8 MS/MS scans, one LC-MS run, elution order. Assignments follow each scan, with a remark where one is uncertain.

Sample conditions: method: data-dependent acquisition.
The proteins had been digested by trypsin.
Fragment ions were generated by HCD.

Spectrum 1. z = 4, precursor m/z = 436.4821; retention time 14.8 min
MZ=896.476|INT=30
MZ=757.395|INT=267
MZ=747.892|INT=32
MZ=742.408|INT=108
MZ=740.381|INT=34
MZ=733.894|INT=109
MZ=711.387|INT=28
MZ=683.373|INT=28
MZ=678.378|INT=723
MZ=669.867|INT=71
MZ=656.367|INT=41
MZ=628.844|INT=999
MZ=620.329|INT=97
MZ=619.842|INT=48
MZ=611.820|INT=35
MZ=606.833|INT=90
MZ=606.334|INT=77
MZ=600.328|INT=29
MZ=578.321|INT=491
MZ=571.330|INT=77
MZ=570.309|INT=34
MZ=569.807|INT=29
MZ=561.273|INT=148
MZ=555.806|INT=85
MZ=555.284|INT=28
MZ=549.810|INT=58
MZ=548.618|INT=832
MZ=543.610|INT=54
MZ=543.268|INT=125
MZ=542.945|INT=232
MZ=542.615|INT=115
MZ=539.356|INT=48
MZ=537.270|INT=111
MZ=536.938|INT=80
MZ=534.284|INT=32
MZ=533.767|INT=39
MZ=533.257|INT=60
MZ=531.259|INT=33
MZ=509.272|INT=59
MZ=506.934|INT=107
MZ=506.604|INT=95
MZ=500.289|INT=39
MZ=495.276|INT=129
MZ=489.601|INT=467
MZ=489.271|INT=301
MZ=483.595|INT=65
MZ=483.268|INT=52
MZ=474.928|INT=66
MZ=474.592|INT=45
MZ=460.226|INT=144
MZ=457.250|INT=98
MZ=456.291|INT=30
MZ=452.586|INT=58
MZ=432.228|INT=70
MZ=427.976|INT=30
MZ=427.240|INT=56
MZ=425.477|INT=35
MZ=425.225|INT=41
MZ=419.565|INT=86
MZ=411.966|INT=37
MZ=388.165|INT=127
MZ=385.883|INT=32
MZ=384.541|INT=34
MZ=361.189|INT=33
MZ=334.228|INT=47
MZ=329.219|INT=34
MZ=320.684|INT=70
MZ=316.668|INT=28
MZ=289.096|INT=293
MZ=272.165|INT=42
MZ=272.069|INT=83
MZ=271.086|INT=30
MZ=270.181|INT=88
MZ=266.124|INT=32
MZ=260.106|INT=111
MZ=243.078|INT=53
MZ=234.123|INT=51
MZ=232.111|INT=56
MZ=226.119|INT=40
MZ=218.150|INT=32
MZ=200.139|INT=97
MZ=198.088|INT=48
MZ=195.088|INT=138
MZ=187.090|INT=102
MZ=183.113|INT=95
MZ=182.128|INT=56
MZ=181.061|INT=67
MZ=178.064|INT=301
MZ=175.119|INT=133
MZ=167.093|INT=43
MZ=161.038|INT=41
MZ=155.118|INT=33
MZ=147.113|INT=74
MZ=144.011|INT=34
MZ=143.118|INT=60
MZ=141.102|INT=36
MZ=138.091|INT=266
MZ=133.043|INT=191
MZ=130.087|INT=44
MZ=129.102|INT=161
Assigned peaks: 175.119: y1 +R, 460.226: y4 +GNN, 561.273: y5 +T, 757.395: y7 +PV, 457.250: y8^2+ +R, 549.810: y9^2+ +K(cam), 578.321: y10^2+ +G, 385.883: y10^3+, 628.844: y11^2+ +T, 419.565: y11^3+, 678.378: y12^2+ +V, 452.586: y12^3+, 742.408: y13^2+ +Q, 495.276: y13^3+, 548.618: y14^3+ +C(cam), 260.106: b2 +VC(cam), 388.165: b3 +Q, 543.268: y5-H2O, 896.476: y8-NH3, 569.807: y10-NH3^2+, 619.842: y11-H2O^2+, 620.329: y11-NH3^2+, 669.867: y12-NH3^2+, 733.894: y13-NH3^2+, 232.111: a2, 432.228: p-NH3^4+, 289.096: internal-C(cam)Q, 133.043: Imm-C(cam), 570.309: y10-NH3^2+ M+1
Interpretation: VC(cam)QVTGK(cam)RPVTGNNR, probability 0.90

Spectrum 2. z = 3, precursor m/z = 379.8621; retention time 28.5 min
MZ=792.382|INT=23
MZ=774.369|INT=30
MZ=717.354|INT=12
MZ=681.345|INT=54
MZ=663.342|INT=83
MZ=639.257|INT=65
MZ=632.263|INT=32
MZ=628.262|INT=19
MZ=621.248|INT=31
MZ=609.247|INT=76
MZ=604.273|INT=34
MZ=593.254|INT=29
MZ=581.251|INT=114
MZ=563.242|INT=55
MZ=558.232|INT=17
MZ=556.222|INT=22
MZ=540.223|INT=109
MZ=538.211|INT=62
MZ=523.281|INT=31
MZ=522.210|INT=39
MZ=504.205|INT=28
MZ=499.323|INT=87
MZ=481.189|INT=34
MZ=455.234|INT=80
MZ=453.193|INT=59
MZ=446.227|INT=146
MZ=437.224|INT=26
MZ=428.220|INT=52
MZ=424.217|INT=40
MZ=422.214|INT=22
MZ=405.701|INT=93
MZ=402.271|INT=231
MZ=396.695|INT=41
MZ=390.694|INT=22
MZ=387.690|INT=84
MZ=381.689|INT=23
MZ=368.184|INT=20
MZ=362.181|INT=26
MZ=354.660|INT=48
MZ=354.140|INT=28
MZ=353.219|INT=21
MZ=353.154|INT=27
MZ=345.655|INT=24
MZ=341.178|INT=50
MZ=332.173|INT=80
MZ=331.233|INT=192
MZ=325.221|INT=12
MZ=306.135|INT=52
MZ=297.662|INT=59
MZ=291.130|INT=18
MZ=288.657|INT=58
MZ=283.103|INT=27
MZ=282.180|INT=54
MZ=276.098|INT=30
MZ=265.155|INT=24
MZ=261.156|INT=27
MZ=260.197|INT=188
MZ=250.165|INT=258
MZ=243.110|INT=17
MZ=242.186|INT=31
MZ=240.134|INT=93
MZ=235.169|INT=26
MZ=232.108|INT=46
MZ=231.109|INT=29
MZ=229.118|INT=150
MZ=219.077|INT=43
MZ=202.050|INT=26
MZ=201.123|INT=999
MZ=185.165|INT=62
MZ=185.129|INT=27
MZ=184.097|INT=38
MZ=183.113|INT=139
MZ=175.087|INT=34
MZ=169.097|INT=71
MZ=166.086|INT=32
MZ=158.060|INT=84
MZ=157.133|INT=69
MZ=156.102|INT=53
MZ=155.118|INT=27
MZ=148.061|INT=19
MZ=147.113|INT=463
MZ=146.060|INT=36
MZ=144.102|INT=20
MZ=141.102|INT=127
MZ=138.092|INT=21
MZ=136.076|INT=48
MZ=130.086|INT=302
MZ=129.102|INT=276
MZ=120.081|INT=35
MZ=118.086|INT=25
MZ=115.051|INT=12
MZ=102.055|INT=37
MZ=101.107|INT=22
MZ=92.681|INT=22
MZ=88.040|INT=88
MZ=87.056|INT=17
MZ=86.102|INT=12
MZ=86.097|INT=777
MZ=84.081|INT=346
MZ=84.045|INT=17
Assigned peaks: nothing assigned
Interpretation: none found

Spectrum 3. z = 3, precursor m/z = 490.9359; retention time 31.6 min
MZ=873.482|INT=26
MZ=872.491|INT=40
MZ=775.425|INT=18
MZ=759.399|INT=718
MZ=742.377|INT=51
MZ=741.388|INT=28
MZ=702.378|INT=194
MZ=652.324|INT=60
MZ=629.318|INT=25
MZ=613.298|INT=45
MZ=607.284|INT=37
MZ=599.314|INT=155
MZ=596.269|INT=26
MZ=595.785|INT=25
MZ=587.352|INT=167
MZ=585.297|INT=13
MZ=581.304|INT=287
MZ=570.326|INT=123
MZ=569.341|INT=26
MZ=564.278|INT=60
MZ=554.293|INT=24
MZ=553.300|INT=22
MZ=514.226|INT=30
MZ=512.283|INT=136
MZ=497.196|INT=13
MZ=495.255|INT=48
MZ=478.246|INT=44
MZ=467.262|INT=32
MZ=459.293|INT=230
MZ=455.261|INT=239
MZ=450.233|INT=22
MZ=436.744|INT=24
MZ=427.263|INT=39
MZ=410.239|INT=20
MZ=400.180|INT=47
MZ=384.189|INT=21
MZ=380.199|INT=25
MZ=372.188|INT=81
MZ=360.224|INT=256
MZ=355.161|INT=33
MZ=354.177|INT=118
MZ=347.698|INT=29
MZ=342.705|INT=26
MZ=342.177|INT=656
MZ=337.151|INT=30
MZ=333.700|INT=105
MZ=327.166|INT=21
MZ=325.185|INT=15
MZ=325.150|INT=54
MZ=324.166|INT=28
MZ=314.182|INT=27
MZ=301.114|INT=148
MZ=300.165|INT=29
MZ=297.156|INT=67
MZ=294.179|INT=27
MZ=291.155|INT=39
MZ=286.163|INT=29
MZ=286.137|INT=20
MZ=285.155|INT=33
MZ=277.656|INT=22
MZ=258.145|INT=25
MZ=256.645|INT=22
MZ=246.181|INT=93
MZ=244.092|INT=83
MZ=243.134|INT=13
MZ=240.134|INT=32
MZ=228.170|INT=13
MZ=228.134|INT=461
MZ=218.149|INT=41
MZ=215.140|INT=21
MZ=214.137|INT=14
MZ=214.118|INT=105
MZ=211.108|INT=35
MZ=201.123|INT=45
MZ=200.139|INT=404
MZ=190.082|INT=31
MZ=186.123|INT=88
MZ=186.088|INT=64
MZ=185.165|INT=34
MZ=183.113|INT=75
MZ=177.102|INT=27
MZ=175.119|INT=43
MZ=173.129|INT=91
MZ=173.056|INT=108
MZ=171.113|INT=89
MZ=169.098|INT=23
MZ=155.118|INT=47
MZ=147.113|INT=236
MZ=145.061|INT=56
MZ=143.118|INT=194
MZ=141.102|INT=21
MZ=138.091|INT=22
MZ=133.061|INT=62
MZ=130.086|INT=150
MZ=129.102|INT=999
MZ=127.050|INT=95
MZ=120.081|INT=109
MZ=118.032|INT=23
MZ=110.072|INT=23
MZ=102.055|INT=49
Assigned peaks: 147.113: y1 +K, 246.181: y2 +V, 360.224: y3 +N, 459.293: y4 +V, 587.352: y5 +Q, 294.179: y5^2+, 702.378: y6 +D, 759.399: y7 +G, 380.199: y7^2+, 872.491: y8 +L, 436.744: y8^2+, 228.134: b2 +(cam)-VA, 342.177: b3 +N, 455.261: b4 +L, 512.283: b5 +G, 599.314: b6 +S, 130.086: y1-NH3, 228.170: y2-H2O, 570.326: y5-NH3, 741.388: y7-H2O, 742.377: y7-NH3, 324.166: b3-H2O, 325.150: b3-NH3, 495.255: b5-NH3, 581.304: b6-H2O, 129.102: a1, 200.139: a2, 314.182: a3, 427.263: a4, 127.050: internal-GS-H2O, 143.118: internal-LG-CO, 145.061: internal-GS, 171.113: internal-LG, 173.056: internal-GD, 173.129: internal-SL-CO, 183.113: internal-SL-H2O, 186.088: internal-AN, 186.123: internal-VN-CO, 201.123: internal-SL, 214.118: internal-VN, 240.134: internal-LGS-H2O, 244.092: internal-DQ, 258.145: internal-LGS, 285.155: internal-NLG, 301.114: internal-GDQ, 372.188: internal-NLGS, 400.180: internal-GDQV
Interpretation: (cam)-VANLGSLGDQVNVK, probability 0.70

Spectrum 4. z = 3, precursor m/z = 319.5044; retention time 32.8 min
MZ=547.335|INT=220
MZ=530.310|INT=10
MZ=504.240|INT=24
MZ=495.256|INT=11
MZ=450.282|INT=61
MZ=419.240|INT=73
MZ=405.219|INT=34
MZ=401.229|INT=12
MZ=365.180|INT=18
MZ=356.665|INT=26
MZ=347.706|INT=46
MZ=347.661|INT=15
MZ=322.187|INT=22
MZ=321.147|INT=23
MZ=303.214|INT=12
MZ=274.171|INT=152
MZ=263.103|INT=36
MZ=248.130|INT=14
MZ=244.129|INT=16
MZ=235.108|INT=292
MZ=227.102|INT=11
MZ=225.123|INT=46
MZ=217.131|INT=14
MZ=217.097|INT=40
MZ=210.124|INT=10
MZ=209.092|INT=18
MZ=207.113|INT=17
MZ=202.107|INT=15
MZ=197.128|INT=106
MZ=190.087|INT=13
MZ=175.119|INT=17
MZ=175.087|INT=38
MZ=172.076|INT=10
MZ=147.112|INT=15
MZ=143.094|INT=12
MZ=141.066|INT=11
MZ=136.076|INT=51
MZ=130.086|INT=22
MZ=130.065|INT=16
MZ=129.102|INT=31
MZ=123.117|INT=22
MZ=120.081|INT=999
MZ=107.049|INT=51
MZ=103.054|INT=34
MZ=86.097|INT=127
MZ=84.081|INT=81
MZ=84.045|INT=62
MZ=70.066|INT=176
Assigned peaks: 147.112: y1 +K, 303.214: y2 +R, 450.282: y3 +F, 547.335: y4 +P, 274.171: y4^2+, 347.706: y5^2+ +F, 405.219: y6^2+ +D, 263.103: b2 +FD, 129.102: y1-H2O, 130.086: y1-NH3, 217.131: y3-NH3^2+, 530.310: y4-NH3, 235.108: a2, 401.229: internal-PFR, 70.066: Imm-P, 84.081: Imm-K-NH3, 120.081: Imm-F
Interpretation: FDFPFRK, probability 0.99

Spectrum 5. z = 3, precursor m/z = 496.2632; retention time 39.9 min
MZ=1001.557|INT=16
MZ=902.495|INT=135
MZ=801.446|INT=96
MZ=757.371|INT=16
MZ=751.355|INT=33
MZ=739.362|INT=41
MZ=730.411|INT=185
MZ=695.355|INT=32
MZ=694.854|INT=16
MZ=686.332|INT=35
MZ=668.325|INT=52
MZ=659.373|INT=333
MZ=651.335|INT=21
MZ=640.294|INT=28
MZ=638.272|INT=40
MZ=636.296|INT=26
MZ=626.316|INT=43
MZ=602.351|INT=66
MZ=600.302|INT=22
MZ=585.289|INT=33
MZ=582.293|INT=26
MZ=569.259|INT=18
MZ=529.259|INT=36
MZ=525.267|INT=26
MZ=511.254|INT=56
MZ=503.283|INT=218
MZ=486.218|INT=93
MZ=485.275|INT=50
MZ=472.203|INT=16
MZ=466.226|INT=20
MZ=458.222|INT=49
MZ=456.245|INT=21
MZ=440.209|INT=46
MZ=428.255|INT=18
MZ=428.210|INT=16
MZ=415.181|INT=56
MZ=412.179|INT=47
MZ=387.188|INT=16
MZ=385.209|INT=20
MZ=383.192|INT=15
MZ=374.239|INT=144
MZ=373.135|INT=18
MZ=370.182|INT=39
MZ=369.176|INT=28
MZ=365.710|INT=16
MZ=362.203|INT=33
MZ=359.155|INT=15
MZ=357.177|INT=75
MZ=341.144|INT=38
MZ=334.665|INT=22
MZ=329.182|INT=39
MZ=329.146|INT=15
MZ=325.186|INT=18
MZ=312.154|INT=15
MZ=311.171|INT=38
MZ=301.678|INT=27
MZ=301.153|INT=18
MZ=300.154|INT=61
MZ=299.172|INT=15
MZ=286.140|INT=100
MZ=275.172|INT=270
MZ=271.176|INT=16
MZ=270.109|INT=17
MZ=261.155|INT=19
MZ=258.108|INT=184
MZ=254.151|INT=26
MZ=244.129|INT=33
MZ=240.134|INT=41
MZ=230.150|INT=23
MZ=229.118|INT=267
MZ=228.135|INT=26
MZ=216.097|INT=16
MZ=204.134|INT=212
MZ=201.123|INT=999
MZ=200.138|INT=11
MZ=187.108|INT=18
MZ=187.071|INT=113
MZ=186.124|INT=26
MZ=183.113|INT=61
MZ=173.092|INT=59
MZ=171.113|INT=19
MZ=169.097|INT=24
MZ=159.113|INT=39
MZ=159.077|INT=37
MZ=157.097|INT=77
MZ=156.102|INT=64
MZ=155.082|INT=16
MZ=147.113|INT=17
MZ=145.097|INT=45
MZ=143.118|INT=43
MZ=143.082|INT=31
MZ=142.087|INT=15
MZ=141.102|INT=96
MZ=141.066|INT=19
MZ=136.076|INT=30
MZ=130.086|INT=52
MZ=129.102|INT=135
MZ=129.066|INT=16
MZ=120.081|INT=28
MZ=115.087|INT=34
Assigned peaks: 204.134: y1 +K(cam), 275.172: y2 +A, 374.239: y3 +V, 503.283: y4 +E, 602.351: y5 +V, 301.678: y5^2+, 659.373: y6 +G, 730.411: y7 +A, 365.710: y7^2+, 801.446: y8 +A, 902.495: y9 +T, 1001.557: y10 +V, 229.118: b2 +DI, 300.154: b3 +A, 415.181: b4 +D, 486.218: b5 +A, 585.289: b6 +V, 686.332: b7 +T, 757.371: b8 +A, 186.124: y1-H2O, 187.108: y1-NH3, 485.275: y4-H2O, 668.325: b7-H2O, 739.362: b8-H2O, 201.123: a2, 387.188: a4, 458.222: a5, 115.087: internal-AA-CO, 129.066: internal-AG, 129.102: internal-GV-CO, 143.082: internal-AA, 143.118: internal-AV-CO, 145.097: internal-TA-CO, 155.082: internal-TA-H2O, 157.097: internal-GV, 159.077: internal-AD-CO, 171.113: internal-AV, 173.092: internal-TA, 187.071: internal-AD, 228.135: internal-AGV, 244.129: internal-TAA, 258.108: internal-ADA, 286.140: internal-DAV, 299.172: internal-AAGV, 301.153: internal-TAAG, 357.177: internal-ADAV, 385.209: internal-GVEV
Interpretation: DIADAVTAAGVEVAK(cam), probability 0.65

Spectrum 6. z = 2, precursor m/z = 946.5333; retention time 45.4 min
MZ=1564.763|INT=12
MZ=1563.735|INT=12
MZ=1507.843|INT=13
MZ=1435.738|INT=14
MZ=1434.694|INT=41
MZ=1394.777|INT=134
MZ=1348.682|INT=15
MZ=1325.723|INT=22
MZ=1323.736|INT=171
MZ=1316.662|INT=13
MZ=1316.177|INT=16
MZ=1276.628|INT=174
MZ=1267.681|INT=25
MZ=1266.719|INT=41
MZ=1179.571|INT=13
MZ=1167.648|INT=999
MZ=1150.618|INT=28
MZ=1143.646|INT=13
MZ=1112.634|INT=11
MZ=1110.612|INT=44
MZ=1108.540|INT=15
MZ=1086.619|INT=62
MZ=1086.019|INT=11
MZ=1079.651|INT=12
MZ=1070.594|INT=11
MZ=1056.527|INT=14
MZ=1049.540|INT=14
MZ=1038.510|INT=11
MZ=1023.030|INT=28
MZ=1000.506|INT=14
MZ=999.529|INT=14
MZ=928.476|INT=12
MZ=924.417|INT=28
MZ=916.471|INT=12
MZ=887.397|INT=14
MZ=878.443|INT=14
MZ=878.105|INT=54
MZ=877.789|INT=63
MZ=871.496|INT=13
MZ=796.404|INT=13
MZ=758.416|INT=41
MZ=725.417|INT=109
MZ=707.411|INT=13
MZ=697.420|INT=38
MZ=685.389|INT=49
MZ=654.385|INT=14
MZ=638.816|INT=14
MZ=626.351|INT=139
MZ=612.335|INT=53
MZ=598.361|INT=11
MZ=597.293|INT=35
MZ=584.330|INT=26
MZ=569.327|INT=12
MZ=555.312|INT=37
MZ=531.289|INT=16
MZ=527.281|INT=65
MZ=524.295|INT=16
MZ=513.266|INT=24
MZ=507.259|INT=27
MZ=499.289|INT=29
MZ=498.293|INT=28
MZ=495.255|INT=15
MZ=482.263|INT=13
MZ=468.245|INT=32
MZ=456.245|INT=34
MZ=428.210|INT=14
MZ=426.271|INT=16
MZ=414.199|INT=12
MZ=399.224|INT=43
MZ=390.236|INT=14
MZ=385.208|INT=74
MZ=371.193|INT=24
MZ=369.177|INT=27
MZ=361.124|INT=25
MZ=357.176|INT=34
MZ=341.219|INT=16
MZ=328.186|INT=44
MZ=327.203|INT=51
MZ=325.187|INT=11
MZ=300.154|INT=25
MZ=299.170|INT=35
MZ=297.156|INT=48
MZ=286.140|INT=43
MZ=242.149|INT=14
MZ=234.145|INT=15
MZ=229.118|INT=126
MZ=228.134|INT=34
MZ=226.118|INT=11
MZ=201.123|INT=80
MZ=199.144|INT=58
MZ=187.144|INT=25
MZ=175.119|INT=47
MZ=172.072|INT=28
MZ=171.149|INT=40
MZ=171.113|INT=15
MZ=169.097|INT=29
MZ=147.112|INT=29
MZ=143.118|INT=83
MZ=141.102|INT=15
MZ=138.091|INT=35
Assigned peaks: 175.119: y1 +R, 531.289: y4 +AE(cam)V, 758.416: y6 +NI, 871.496: y7 +I, 1070.594: y9 +AQ, 1167.648: y10 +P, 584.330: y10^2+, 1266.719: y11 +V, 1323.736: y12 +G, 1394.777: y13 +A, 199.144: b2 +VV, 385.208: b4 +AD, 498.293: b5 +I, 569.327: b6 +A, 626.351: b7 +G, 725.417: b8 +V, 1150.618: y10-NH3, 707.411: b8-H2O, 171.149: a2, 697.420: a8, 141.102: internal-PA-CO, 143.118: internal-VA-CO, 169.097: internal-PA, 171.113: internal-VA, 201.123: internal-DI-CO, 228.134: internal-IN, 229.118: internal-DI, 242.149: internal-QI, 286.140: internal-E(cam)V, 297.156: internal-PAQ, 299.170: internal-NIA, 300.154: internal-ADI, 325.187: internal-AGVP, 341.219: internal-INI, 357.176: internal-AE(cam)V, 371.193: internal-IAE(cam), 399.224: internal-VADI
Interpretation: VVADIAGVPAQINIAE(cam)VR, probability 0.70

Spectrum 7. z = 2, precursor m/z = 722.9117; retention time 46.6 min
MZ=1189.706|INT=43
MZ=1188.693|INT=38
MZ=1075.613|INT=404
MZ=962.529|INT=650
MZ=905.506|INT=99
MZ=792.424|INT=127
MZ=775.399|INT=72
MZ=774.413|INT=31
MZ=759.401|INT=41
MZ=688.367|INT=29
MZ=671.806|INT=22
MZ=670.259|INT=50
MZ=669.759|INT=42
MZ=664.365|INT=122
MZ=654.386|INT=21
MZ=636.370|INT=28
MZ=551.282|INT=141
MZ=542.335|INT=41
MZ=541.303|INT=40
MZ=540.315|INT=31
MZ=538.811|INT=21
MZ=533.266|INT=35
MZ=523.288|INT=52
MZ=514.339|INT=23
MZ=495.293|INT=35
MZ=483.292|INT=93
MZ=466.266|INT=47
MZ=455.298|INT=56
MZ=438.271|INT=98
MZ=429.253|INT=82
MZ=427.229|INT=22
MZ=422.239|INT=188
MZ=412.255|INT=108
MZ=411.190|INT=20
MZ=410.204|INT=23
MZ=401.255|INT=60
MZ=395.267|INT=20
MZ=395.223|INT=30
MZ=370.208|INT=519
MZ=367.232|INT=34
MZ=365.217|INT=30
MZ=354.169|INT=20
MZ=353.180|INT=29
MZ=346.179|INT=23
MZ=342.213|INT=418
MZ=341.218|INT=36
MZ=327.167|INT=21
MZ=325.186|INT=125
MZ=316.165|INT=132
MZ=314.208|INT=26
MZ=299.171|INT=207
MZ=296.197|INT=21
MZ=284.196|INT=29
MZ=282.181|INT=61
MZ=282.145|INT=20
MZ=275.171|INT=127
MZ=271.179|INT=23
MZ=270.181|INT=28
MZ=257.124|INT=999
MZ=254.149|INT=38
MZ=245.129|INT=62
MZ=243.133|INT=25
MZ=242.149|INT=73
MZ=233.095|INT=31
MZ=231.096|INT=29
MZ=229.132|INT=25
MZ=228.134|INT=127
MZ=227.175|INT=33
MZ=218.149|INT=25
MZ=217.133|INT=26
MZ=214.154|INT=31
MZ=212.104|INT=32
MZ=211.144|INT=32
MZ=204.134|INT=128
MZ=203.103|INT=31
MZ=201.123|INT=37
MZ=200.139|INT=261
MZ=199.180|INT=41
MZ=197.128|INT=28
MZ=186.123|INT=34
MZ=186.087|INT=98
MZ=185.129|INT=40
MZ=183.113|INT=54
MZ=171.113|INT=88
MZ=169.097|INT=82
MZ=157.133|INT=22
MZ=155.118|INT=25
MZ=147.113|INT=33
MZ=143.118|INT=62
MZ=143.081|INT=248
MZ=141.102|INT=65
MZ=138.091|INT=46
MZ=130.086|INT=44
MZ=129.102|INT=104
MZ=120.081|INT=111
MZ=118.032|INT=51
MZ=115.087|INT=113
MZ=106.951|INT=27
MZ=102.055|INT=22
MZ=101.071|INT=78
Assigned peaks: 147.113: y1 +K, 218.149: y2 +A, 365.217: y3 +F, 551.282: y4 +E(cam), 664.365: y5 +I, 792.424: y6 +Q, 905.506: y7 +I, 962.529: y8 +G, 1075.613: y9 +I, 1188.693: y10 +I, 143.081: b2 +AA, 257.124: b3 +N, 370.208: b4 +I, 483.292: b5 +I, 540.315: b6 +G, 129.102: y1-H2O, 130.086: y1-NH3, 200.139: y2-H2O, 201.123: y2-NH3, 533.266: y4-H2O, 774.413: y6-H2O, 775.399: y6-NH3, 353.180: b4-NH3, 466.266: b5-NH3, 523.288: b6-NH3, 636.370: b7-NH3, 115.087: a2, 229.132: a3, 342.213: a4, 455.298: a5, 143.118: internal-IG-CO, 171.113: internal-IG, 186.087: internal-AN, 199.180: internal-II-CO, 214.154: internal-IQ-CO, 227.175: internal-II, 228.134: internal-NI, 242.149: internal-IQ, 284.196: internal-IIG, 299.171: internal-ANI, 341.218: internal-NII, 412.255: internal-ANII, 101.071: Imm-Q, 120.081: Imm-F, 1189.706: y10 M+1
Interpretation: AANIIGIQIE(cam)FAK, probability 0.60

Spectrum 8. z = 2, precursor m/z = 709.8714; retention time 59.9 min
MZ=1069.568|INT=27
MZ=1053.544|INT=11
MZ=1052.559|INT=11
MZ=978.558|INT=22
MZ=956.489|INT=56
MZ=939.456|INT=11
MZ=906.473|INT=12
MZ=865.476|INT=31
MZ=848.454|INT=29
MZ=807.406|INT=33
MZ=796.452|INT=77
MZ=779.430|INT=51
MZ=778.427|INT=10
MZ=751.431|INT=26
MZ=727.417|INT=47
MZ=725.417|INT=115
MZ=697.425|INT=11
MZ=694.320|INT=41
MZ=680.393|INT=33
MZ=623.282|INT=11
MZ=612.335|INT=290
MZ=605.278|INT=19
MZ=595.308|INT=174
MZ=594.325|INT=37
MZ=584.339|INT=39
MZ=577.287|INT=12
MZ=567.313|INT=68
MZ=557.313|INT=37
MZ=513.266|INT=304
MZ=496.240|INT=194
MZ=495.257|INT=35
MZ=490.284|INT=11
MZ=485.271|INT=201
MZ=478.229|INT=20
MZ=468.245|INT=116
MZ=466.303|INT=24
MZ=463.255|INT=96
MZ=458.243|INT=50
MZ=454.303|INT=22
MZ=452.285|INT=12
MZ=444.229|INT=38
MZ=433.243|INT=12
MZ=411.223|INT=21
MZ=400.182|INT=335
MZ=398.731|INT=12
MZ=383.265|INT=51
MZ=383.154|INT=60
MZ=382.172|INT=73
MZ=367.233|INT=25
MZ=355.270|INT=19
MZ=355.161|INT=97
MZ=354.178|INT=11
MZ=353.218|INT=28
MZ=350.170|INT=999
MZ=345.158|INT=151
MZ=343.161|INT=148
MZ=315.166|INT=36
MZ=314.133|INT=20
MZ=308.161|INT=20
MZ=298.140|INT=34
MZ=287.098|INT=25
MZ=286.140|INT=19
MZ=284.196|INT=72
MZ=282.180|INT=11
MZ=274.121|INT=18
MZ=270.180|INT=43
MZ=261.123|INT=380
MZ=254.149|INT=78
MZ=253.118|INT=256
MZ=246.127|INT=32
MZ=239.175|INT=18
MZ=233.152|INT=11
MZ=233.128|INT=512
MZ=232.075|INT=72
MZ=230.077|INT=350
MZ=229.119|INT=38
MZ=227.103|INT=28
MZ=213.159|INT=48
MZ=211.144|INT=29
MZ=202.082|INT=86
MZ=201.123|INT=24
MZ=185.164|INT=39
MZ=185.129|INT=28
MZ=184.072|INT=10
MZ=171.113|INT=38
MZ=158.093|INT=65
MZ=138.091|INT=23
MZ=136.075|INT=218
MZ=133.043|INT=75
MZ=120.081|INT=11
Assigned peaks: 253.118: y2 +YA, 350.170: y3 +P, 463.255: y4 +L, 623.282: y5 +C(cam), 694.320: y6 +A, 807.406: y7 +I, 906.473: y8 +V, 230.077: b2 +GD(cam), 343.161: b3 +L, 400.182: b4 +G, 513.266: b5 +L, 612.335: b6 +V, 725.417: b7 +I, 796.452: b8 +A, 956.489: b9 +C(cam), 1069.568: b10 +L, 382.172: b4-H2O, 495.257: b5-H2O, 594.325: b6-H2O, 202.082: a2, 315.166: a3, 485.271: a5, 584.339: a6, 697.425: a7, 171.113: internal-LG, 185.129: internal-IA, 185.164: internal-LV-CO, 211.144: internal-LP, 213.159: internal-LV, 232.075: internal-AC(cam), 233.128: internal-PY-CO, 246.127: internal-C(cam)L-CO, 261.123: internal-PY, 270.180: internal-GLV, 274.121: internal-C(cam)L, 284.196: internal-LGL, 286.140: internal-D(cam)L, 345.158: internal-IAC(cam), 383.265: internal-LGLV, 444.229: internal-VIAC(cam), 458.243: internal-IAC(cam)L, 133.043: Imm-C(cam), 136.075: Imm-Y
Interpretation: GD(cam)LGLVIAC(cam)LPYA, probability 0.60; alternatively (cam)-GDLGLVIAC(cam)LPYA, probability 0.05
Localization is not certain.